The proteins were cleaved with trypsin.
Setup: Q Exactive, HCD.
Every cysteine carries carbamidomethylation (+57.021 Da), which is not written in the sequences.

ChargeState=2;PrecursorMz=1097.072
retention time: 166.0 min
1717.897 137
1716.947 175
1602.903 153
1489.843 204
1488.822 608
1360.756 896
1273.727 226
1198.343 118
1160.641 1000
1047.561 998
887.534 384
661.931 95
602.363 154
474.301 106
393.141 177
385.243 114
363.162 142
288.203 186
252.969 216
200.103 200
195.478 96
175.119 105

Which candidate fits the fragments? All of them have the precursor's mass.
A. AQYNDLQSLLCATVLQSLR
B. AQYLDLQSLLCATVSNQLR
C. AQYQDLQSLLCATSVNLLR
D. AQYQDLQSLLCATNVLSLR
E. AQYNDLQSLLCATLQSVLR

Selected: E, AQYNDLQSLLCATLQSVLR. Matched b and y ion counts: 11 for A, 5 for B, 4 for C, 4 for D and 13 for E.

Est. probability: 99%
Fragment matches: 175.119 -> y1, 200.103 -> b2, 288.203 -> y2, 363.162 -> b3, 393.141 -> internal-YND, 474.301 -> y4, 602.363 -> y5, 887.534 -> y8, 1047.561 -> y9, 1160.641 -> y10, 1273.727 -> y11, 1360.756 -> y12, 1488.822 -> y13, 1716.947 -> y15